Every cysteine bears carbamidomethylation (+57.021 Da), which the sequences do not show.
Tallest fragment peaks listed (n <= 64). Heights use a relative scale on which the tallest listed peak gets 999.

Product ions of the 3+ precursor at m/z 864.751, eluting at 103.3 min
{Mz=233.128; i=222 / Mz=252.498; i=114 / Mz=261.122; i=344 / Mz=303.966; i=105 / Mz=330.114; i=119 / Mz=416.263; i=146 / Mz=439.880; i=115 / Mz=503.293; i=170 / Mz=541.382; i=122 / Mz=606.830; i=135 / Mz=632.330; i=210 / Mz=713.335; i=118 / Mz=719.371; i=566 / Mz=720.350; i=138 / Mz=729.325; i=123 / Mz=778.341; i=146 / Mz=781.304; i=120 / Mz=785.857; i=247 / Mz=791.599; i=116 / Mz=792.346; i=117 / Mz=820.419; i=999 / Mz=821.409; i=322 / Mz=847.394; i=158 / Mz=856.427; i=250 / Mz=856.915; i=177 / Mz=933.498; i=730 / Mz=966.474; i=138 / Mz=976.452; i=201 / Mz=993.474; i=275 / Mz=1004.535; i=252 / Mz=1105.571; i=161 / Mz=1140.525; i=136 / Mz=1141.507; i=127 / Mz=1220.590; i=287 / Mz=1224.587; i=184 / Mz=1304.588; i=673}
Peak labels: [(416.263, "y3"), (503.293, "y4"), (632.330, "y5"), (719.371, "y6"), (785.857, "b14-18^2+"), (820.419, "y7"), (933.498, "y8"), (976.452, "b9-17"), (993.474, "b9"), (1004.535, "y9"), (1105.571, "y10"), (1140.525, "b10"), (1220.590, "y11"), (1224.587, "b11-17")]
Plausible peptides:
* QELHGPPAYFTMDTALTSESIQR: confident
Theoretical neutral mass: 2591.2326 Da
Explained intensity: 53%
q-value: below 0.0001
Species: Bacillus atrophaeus
Neutral mass: 2591.231 Da

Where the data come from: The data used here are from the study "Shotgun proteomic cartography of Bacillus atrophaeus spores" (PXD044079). Taxonomy: Bacillus atrophaeus ATCC 9372. The proteins had been digested by trypsin. Spectra from Q Exactive HF.